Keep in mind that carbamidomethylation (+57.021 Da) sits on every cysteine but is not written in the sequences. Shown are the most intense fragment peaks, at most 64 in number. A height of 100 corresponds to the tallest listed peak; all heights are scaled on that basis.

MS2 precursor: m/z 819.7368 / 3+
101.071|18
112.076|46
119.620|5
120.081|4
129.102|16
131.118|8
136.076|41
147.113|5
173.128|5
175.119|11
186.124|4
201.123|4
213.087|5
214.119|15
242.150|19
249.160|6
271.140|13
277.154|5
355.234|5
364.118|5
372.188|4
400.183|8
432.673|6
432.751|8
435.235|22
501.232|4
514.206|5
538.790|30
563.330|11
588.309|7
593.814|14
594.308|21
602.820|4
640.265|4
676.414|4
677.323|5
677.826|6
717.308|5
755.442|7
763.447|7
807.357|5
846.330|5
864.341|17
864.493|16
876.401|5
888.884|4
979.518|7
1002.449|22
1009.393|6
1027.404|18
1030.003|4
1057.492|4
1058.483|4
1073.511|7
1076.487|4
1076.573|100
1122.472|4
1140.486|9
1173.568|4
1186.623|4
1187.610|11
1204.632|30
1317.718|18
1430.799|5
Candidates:
#1 (fo)-KGGETSEM(ox)YLIQPDTSIKPYR [30%]
#2 KGGET(fo)SEM(ox)YLIQPDTSIKPYR [30%]
#3 KGGETS(fo)EM(ox)YLIQPDTSIKPYR [10%]
Precursor neutral mass: 2456.189 Da
Fragment matches (first sequence):
101.071|18 "imm Q"
112.076|46 "?"
119.620|5 "?"
120.081|4 "?"
129.102|16 "a1"
131.118|8 "?"
136.076|41 "b3(2+)"
147.113|5 "?"
173.128|5 "internal-SI-28"
175.119|11 "y1"
186.124|4 "a2"
201.123|4 "internal-SI"
213.087|5 "internal-PD"
214.119|15 "b2"
242.150|19 "internal-IQ"
249.160|6 "internal-YL-28"
271.140|13 "b3"
277.154|5 "internal-YL"
355.234|5 "internal-LIQ"
364.118|5 "internal-SEM(ox)"
372.188|4 "a4"
400.183|8 "b4"
432.673|6 "b8(2+)"
432.751|8 "y7(2+)"
435.235|22 "y3"
501.232|4 "b5"
514.206|5 "b9(2+)"
538.790|30 "y9(2+)"
563.330|11 "y4"
588.309|7 "?"
593.814|14 "y10-18(2+)"
594.308|21 "y10-17(2+)"
602.820|4 "y10(2+)"
640.265|4 "?"
676.414|4 "y5"
677.323|5 "?"
677.826|6 "?"
717.308|5 "b7"
755.442|7 "?"
763.447|7 "y6"
807.357|5 "?"
846.330|5 "b8-18"
864.341|17 "b8"
864.493|16 "y7"
876.401|5 "?"
888.884|4 "?"
979.518|7 "y8"
1002.449|22 "?"
1009.393|6 "b9-18"
1027.404|18 "b9"
1030.003|4 "?"
1057.492|4 "?"
1058.483|4 "?"
1073.511|7 "?"
1076.487|4 "b10-64"
1076.573|100 "y9"
1122.472|4 "b10-18"
1140.486|9 "b10"
1173.568|4 "?"
1186.623|4 "y10-18"
1187.610|11 "y10-17"
1204.632|30 "y10"
1317.718|18 "y11"
1430.799|5 "y12"

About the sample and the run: The specimen is from Mus musculus. Sample conditions: material: blood plasma. The digestion used trypsin. The spectra were recorded with HCD fragmentation.